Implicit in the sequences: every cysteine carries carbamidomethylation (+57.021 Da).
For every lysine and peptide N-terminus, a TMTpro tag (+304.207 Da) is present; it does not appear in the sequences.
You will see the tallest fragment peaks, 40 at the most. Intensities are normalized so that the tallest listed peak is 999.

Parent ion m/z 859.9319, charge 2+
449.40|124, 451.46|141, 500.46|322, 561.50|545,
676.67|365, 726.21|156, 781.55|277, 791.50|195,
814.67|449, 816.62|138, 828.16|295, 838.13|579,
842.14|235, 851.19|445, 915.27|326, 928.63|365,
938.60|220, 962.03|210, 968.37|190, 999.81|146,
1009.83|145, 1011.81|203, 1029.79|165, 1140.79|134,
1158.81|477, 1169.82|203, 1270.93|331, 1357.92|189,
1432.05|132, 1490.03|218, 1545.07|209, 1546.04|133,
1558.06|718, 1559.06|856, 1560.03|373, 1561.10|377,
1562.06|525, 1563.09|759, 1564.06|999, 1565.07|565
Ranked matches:
#1 GSTCAFTECILR | 0.99
PTMs: only the fixed ones | Theoretical neutral mass: 1717.8452 Da | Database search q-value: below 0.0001 | Taxon: Homo sapiens | Observed mass: 1717.849 Da | Residues the ladder does not order: C9-R12
Matched peaks:
mz,ion
561.50,y4
791.50,y6
938.60,y7
1009.83,y8
1169.82,y9
1270.93,y10
1357.92,y11
449.40,b2
781.55,b5
928.63,b6
1029.79,b7
1158.81,b8
1140.79,b8-H2O
851.19,p-H2O 2+

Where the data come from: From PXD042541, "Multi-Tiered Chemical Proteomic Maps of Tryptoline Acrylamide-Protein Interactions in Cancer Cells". Derived from Homo sapiens. Recorded for this sample: strain: Ramos; material: cells. Proteolysis: trypsin. Fragmented using CID. Fragments were measured at unit resolution, so match them within 0.5 m/z.